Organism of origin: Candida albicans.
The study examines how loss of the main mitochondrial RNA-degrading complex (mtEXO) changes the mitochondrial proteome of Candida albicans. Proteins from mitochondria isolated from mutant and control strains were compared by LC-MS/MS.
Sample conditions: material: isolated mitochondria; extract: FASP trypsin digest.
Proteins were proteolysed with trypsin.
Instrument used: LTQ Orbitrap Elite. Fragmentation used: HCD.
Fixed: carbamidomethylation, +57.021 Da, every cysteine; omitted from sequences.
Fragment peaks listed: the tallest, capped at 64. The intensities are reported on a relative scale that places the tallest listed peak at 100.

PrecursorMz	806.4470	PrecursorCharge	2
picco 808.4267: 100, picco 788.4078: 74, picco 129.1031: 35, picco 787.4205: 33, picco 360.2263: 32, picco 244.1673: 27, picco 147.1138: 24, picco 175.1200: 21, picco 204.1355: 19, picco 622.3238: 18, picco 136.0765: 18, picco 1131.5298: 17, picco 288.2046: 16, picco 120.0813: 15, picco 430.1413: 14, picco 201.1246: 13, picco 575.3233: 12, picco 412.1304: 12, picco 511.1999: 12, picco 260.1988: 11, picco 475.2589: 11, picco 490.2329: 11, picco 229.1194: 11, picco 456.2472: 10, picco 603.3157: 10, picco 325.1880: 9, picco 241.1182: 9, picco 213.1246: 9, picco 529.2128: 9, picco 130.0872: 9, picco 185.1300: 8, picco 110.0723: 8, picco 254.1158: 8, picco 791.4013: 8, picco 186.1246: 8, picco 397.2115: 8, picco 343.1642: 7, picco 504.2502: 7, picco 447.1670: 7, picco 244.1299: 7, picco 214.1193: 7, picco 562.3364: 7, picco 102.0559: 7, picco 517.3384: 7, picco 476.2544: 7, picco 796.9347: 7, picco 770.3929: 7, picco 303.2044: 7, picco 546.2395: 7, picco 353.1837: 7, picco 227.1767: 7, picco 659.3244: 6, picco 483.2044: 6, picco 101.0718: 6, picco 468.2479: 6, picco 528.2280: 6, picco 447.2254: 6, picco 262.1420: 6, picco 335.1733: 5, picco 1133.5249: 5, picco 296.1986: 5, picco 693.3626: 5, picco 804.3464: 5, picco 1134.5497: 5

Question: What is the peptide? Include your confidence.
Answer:
#1 TYADKVKLAFN(deam)GVGK: secure, 99%

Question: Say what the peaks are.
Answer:
129.10 → y1-H2O
360.23 → y4
147.11 → y1
204.14 → y2
622.32 → y6
136.08 → immonium Y
120.08 → immonium F
475.26 → y5
130.09 → y1-NH3
186.12 → y2-H2O
303.20 → y3
693.36 → y7

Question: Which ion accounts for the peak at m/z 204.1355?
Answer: m/z 204.1355 is identified as y2, representing the last 2 residues (GK), charge 1+.